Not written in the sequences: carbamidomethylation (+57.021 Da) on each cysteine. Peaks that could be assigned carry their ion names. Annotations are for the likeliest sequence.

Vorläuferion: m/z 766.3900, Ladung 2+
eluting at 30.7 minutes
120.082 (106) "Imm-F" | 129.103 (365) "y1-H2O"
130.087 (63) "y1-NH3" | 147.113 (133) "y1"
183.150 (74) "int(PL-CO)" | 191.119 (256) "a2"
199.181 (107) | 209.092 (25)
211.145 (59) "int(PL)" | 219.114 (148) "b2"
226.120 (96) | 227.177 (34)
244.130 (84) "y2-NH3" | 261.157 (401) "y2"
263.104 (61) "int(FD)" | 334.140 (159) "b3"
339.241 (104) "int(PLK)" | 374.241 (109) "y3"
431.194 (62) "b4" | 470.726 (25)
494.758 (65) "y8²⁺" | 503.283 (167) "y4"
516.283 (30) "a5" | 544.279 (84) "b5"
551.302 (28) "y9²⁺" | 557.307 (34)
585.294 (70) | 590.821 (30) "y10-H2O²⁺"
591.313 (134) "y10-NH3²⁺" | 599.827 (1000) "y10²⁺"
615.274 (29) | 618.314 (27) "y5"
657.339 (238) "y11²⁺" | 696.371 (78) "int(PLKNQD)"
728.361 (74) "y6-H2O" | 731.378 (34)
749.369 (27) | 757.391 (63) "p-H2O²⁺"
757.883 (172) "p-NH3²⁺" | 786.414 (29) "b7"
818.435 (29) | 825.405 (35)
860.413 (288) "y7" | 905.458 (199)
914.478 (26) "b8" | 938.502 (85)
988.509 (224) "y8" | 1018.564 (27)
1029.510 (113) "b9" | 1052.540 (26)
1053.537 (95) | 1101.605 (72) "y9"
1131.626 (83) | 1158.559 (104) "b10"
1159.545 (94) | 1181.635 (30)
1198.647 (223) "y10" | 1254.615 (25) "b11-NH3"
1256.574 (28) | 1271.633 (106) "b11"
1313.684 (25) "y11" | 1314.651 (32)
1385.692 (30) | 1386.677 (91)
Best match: AFDPLKNQDEINK (near certain, 99%)
Modified residues: none; Elemental formula: C67H106N18O23; Monoisotopic mass: 1530.7678 Da; Error: -1.5 ppm; Intensity explained: 80%; Backbone bonds with an ion: 11 of 12; Protein: Protein TFG (TFG, Q92734); Protein positions: 167-179; Observed mass: 1530.765 Da; Order taken from the database: A1-F2

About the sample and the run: The biological source of the sample is Homo sapiens. Peptides were fragmented with HCD.